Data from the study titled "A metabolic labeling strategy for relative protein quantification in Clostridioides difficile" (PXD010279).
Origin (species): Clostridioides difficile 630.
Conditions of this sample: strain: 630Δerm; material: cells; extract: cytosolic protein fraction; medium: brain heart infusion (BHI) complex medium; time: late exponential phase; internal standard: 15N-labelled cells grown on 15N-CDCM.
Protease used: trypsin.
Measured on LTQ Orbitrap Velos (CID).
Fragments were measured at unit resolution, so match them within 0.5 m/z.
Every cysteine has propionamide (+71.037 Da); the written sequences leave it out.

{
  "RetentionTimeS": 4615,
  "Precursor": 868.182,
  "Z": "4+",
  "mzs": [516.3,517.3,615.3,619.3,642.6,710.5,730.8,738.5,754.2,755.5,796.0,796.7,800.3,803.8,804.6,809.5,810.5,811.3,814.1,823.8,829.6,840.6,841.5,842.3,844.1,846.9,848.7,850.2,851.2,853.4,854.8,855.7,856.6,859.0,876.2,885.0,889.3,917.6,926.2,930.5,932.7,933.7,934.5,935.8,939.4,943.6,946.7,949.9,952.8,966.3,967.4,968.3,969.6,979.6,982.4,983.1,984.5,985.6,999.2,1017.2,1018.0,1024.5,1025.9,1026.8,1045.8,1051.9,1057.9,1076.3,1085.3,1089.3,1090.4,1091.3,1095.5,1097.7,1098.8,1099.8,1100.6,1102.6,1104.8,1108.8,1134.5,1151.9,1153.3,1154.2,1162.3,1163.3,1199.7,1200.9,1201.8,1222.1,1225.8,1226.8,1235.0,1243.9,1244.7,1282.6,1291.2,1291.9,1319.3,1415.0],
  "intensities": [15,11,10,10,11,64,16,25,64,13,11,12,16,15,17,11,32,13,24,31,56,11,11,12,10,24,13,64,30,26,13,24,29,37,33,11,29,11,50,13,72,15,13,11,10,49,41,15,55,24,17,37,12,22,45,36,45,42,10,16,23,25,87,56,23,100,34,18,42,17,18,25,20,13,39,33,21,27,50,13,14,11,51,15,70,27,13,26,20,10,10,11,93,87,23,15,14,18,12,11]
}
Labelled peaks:
516.3 b5
615.3 b6
710.5 y14^2
800.3 b8
829.6 y24^3
853.4 b9-18
876.2 y17^2
926.2 b18^2
932.7 y18^2
952.8 y28^3
968.3 y19^2
982.4 b19^2
984.5 b10
1025.9 b20^2 or y20^2
1057.9 y31^3
1076.3 y21^2
1104.8 y22^2
1162.3 y23^2
1243.9 y24^2
1415.0 b28^2
Likeliest peptide: AEVTDVANAIYDGTDAIMLSGETAAGKYPVEAVK - 99%
Modified residues: none | Theoretical neutral mass: 3468.6970 Da | Share of listed intensity explained: 32% | Bond coverage: 15 of 33 | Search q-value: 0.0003 | Source protein: Pyruvate kinase (pyk, Q180P2) | Location: 295-328 | Protein's organism: Clostridioides difficile | Order taken from the database: A1-V3, T4-D5, A7-N8, A9-I10, T14-D15, G21-Y28, P29-K34